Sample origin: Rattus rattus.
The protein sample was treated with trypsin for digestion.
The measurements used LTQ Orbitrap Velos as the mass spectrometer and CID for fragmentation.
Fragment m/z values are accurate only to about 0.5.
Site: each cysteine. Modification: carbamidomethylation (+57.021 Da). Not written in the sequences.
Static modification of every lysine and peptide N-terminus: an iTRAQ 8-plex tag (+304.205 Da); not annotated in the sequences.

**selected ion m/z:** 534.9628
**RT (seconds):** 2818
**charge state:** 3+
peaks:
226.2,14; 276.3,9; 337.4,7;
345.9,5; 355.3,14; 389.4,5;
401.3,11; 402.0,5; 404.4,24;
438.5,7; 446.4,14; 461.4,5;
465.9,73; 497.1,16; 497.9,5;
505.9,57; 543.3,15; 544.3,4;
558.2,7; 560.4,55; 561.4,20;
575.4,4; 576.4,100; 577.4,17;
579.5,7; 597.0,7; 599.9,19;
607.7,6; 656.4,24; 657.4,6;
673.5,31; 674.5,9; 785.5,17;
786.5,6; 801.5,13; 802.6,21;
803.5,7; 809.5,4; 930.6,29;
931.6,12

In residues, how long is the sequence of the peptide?
It has 12 residues.

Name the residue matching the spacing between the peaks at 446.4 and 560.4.
They sit 114.0 apart, and that matches asparagine (N) (residue mass 114.0).

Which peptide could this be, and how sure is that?
VGDPQELNGITR - high, 99%

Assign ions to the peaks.
276.3  y2
389.4  y3
402.0  y7++
404.4  b1
446.4  y4
461.4  b2
465.9  y8++ or b6++
543.3  y5-NH3
544.3  y5-NH3 isotope
560.4  y5
561.4  y5 isotope
576.4  b3
577.4  b3 isotope
579.5  b8++
656.4  y6-NH3 or b4-NH3
673.5  y6 or b4
785.5  y7-NH3
786.5  y7-NH3 isotope
801.5  b5
802.6  y7
803.5  y7 isotope
930.6  y8 or b6